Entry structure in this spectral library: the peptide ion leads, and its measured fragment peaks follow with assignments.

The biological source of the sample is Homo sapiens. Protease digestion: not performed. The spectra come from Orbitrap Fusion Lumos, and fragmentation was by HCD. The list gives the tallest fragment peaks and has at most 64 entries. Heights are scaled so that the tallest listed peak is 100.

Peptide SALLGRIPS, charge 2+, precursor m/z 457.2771
[120.081, 7]
[123.117, 3]
[129.102, 16]
[131.082, 23] a2
[136.076, 3]
[157.134, 3] internal-AL-CO
[159.076, 23] b2
[166.086, 4]
[173.129, 2]
[174.059, 2]
[183.149, 2] internal-IP-CO
[185.129, 2] internal-AL
[185.165, 3]
[188.071, 3]
[199.181, 15] internal-LL-CO
[200.103, 2]
[200.139, 9]
[201.069, 5]
[201.124, 3]
[202.108, 4]
[203.103, 21] y2
[211.144, 2] internal-IP
[214.129, 3] internal-GR
[219.080, 6]
[227.139, 8]
[227.175, 5] internal-LL
[229.119, 2]
[229.155, 31]
[247.075, 12]
[272.160, 25] b3
[274.140, 2]
[284.683, 2]
[310.188, 2]
[317.183, 2]
[321.700, 3] y6^2
[327.214, 6] internal-LGR
[365.218, 4]
[388.218, 3]
[399.186, 2]
[423.272, 2]
[440.298, 5] internal-LLGR
[442.278, 2]
[466.267, 3]
[472.288, 2] y4
[483.292, 2]
[485.286, 2]
[501.304, 4]
[511.298, 2] y5-H2O
[529.309, 100] y5
[553.299, 8]
[553.380, 3]
[585.355, 2]
[598.367, 12] b6
[612.346, 3]
[613.348, 7]
[616.330, 4]
[624.383, 2] y6-H2O
[642.393, 94] y6
[666.382, 5]
[683.457, 7] a7
[711.451, 7] b7
[755.478, 39] y7
[781.408, 6]
[826.513, 2] y8
Conf.: firm

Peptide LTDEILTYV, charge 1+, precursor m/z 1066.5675
[120.081, 11]
[129.102, 8]
[136.076, 15] imm(Y)
[152.057, 5]
[178.220, 11]
[187.144, 8] a2
[197.128, 13]
[199.180, 7]
[204.087, 4]
[212.102, 4]
[215.139, 21] b2
[217.082, 10]
[227.175, 15]
[243.134, 14]
[245.077, 34]
[247.108, 5]
[262.773, 4]
[265.118, 6]
[277.153, 5]
[281.150, 12] y2
[292.129, 6]
[309.941, 4]
[310.213, 11] internal-ILT-H2O
[312.156, 16]
[328.115, 5] internal-TDE-H2O
[328.224, 7] internal-ILT
[330.166, 21] b3
[338.207, 6] internal-EIL-H2O
[340.151, 6] internal-DEI-H2O
[343.167, 4]
[346.124, 56] internal-TDE
[356.217, 6] internal-EIL
[358.161, 35] internal-DEI
[360.192, 14] internal-LTY-H2O
[378.201, 6] internal-LTY
[393.378, 4]
[395.194, 5]
[403.354, 4]
[413.202, 17]
[414.187, 8]
[431.214, 31] a4
[441.199, 31] b4-H2O
[459.209, 100] b4
[471.244, 6] internal-DEIL
[509.259, 4]
[522.020, 4]
[526.288, 7]
[527.272, 20]
[536.271, 8]
[542.248, 19]
[544.300, 28] a5
[554.282, 24] b5-H2O
[572.292, 31] b5
[591.313, 4]
[622.277, 5]
[655.331, 17]
[667.366, 9] b6-H2O
[673.340, 6]
[687.295, 6]
[705.309, 5]
[768.419, 5] b7-H2O
[782.404, 5]
[795.928, 4]
[818.399, 6]
Conf.: firm

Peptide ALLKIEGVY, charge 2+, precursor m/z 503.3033
[120.081, 19]
[129.102, 11]
[133.086, 3]
[136.076, 44] imm(Y)
[147.044, 3]
[149.045, 8]
[157.134, 34] a2
[159.077, 3]
[165.055, 47]
[166.086, 20]
[167.056, 5]
[182.081, 100] y1
[185.129, 12] b2
[239.095, 3]
[242.187, 7] internal-LK
[249.124, 4]
[253.093, 10]
[267.134, 5]
[281.051, 9]
[281.149, 4] y2
[298.213, 5] b3
[299.062, 23]
[300.155, 3] internal-IEG
[306.145, 11]
[322.115, 2]
[340.125, 11]
[344.977, 6]
[359.029, 5]
[371.230, 6] internal-KIE
[398.193, 3]
[399.224, 10] internal-IEGV
[414.236, 3]
[415.037, 10]
[426.307, 3] b4
[428.250, 4] internal-KIEG
[453.214, 4]
[485.727, 3]
[494.731, 4]
[499.324, 6]
[509.309, 3]
[521.381, 5] b5-H2O
[527.319, 31]
[536.247, 11]
[539.393, 7] b5
[541.336, 5]
[555.313, 6]
[582.399, 3]
[612.414, 5]
[622.393, 3]
[640.403, 25]
[655.320, 3]
[668.438, 5] b6
[683.315, 3]
[693.428, 3]
[708.393, 10] y6
[711.443, 5]
[722.327, 4]
[725.456, 40] b7
[740.337, 7]
[796.529, 8] a8
[806.511, 3] b8-H2O
[821.478, 24] y7
[823.374, 4]
[824.525, 29] b8
Conf.: firm

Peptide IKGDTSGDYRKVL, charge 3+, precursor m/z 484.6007
[110.071, 14]
[120.081, 19]
[129.102, 100]
[132.102, 12] y1
[136.076, 15] imm(Y)
[155.082, 8]
[165.055, 6]
[171.076, 14]
[177.102, 17]
[178.215, 9]
[182.081, 10]
[187.108, 5]
[200.139, 5]
[202.108, 5]
[226.119, 6]
[233.150, 6]
[242.186, 7] b2
[249.098, 6]
[267.109, 6]
[269.109, 11]
[272.125, 8]
[274.104, 5] internal-GDT
[284.161, 6]
[284.186, 17]
[285.181, 7]
[329.182, 14]
[339.719, 35] y5^2
[392.097, 6]
[392.137, 7]
[426.222, 11]
[427.237, 30]
[441.228, 13]
[446.906, 22] y12^3
[457.252, 9]
[466.135, 5]
[466.171, 10]
[467.129, 6]
[467.166, 7]
[469.258, 6] y8^2
[469.917, 6]
[489.738, 6]
[519.783, 24] y9^2
[526.264, 7]
[540.262, 18]
[546.287, 7]
[549.265, 7]
[555.278, 6]
[568.811, 12]
[577.804, 6]
[595.302, 5]
[596.803, 10] y11-H2O^2
[604.309, 10]
[605.808, 76] y11^2
[613.314, 6]
[660.849, 5] b12^2
[661.281, 8]
[661.350, 7] b12^2 13C
[669.856, 63] y12^2
[678.432, 15] y5
[774.365, 8] b8
[850.480, 16] y7
[853.467, 19]
[937.515, 13] y8
[980.446, 8]
Conf.: firm

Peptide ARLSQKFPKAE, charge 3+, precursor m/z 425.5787
[110.071, 25]
[115.086, 5]
[120.081, 73] imm(F)
[127.050, 5]
[129.066, 4]
[129.102, 100]
[130.050, 5] y1-H2O
[130.086, 8]
[133.061, 5]
[136.076, 20]
[143.081, 4]
[143.118, 11]
[145.097, 5]
[147.113, 12]
[148.060, 8] y1
[159.076, 6]
[166.086, 4]
[171.112, 4]
[175.119, 4]
[178.214, 6]
[186.124, 5]
[195.087, 5]
[201.124, 13]
[211.119, 5] b2-NH3
[225.097, 8]
[226.118, 4]
[226.155, 29]
[228.145, 8] b2
[235.107, 4]
[240.135, 10]
[272.646, 14]
[325.193, 6]
[341.229, 4] b3
[347.193, 8] y3
[373.222, 5] internal-KFP
[392.210, 5]
[402.248, 11]
[407.239, 14] b7-H2O^2
[407.734, 8] b7-NH3^2
[408.902, 7]
[410.250, 5] b4-H2O
[416.247, 15] b7^2
[420.251, 11]
[428.261, 16] b4
[431.236, 5]
[444.244, 36] y4
[445.289, 6]
[456.731, 6]
[521.283, 4]
[526.310, 5]
[528.324, 11] a5
[529.611, 7]
[529.944, 10]
[544.284, 35]
[549.318, 5]
[556.321, 26] b5
[573.347, 14]
[574.340, 16]
[589.308, 5]
[591.314, 14] y5
[677.338, 5]
[684.415, 15] b6
[717.399, 5]
[831.484, 7] b7
Conf.: firm